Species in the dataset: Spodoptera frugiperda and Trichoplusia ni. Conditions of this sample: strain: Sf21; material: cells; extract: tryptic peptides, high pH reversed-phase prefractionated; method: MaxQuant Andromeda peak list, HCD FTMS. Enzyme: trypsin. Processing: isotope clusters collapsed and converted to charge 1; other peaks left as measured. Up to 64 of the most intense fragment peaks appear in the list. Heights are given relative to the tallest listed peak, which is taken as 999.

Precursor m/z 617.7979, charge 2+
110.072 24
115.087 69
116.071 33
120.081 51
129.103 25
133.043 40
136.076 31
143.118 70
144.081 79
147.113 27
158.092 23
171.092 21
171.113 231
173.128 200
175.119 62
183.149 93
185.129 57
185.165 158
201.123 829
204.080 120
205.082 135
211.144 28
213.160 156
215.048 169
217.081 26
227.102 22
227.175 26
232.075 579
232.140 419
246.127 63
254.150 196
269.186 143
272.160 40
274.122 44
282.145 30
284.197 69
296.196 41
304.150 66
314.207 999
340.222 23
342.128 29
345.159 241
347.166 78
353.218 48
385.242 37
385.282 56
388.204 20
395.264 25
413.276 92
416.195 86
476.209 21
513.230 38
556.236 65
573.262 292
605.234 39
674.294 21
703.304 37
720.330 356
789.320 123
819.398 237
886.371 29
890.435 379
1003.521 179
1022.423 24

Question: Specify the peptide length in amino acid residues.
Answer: 11 residues in total.

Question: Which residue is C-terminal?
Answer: It is arginine (R).

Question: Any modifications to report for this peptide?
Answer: Yes (carbamidomethylation on C2).

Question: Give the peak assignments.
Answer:
232.075 b(2)
232.140 y(2)
890.435 y(8)
720.330 y(6)
573.262 y(5)
345.159 b(3)
819.398 y(7)
1003.521 y(9)
204.080 a(2)
416.195 b(4)
347.166 y(3)
284.197 int. IAV
556.236 y(5)-17
175.119 y(1)
120.081 imm. F
133.043 imm. C(cam)
703.304 y(6)-17
342.128 int. PED
158.092 y(1)-17
476.209 y(4)
388.204 a(4)

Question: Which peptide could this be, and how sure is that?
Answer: AC(cam)IAVFPEDGR (99%)

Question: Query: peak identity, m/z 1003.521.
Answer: Identity of m/z 1003.521: y(9) - the last 9 residues (IAVFPEDGR), charge 1+.

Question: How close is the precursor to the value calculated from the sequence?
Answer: By calculation the m/z is 617.7979, which means an error of 0.0 ppm.